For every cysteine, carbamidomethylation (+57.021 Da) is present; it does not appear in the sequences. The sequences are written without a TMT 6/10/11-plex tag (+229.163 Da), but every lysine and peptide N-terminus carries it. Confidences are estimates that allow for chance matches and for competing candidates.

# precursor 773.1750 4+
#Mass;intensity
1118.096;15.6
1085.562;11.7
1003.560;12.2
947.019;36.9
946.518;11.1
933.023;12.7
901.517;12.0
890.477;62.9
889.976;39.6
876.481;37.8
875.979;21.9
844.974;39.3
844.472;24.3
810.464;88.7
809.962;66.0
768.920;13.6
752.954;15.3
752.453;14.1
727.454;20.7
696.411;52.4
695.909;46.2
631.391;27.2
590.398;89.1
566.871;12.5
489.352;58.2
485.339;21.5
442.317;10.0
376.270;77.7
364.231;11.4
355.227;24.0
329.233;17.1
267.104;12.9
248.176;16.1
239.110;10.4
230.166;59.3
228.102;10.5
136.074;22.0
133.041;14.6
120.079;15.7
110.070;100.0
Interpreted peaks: {"imm H": 110.070, "imm C(cam)": 133.041, "imm Y": 136.074, "cleaved tag": 230.166, "int(HT)": 239.110, "int(EH)": 267.104, "b1": 329.233, "y4-H2O 2+": 355.227, "y4 2+": 364.231, "y1": 376.270, "b2": 442.317, "b5 2+": 485.339, "y2": 489.352, "b6 2+": 566.871, "y3": 590.398, "b7 2+": 631.391, "b8 2+": 695.909, "b8 2+ iso1": 696.411, "y4": 727.454, "b9 2+": 752.453, "b9 2+ iso1": 752.954, "precursor-NH3 4+": 768.920, "b10 2+": 809.962, "b10 2+ iso1": 810.464, "b11 2+": 889.976, "b11 2+ iso1": 890.477, "b12 2+": 946.518, "y7": 1085.562}
Best candidate: VLGLKYEEIDCLINDEHTIK
Certainty: very strong, 99%
Other candidates: -
Modifications: only the fixed ones
Elemental formula: C130[13C]12H232N29[15N]3O41S
Calculated monoisotopic mass: 3088.7087 Da
Precursor mass error: -12.2 ppm
Bond coverage: 15 of 19
Protein: D-glucuronyl C5-epimerase (Glce, Q9EPS3)
Residues: 99-118
Taxon: Mus musculus
Observed mass: 3088.671 Da
Order not fixed by the main ion series: G3-K5, N14-E16

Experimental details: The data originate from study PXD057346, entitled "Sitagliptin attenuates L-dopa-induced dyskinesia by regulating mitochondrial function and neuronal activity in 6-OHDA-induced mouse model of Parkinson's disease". The sample comes from Mus musculus. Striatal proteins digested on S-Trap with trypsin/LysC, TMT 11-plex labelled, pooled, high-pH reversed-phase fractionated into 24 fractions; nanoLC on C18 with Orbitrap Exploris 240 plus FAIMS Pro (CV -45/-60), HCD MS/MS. Sample conditions: run type: fraction series; material: striatum; mixed conditions: vehicle + L-dopa and sitagliptin + L-dopa; fraction: fraction 07. Enzymatic digestion was performed using trypsin. Setup: Orbitrap Exploris 240, HCD.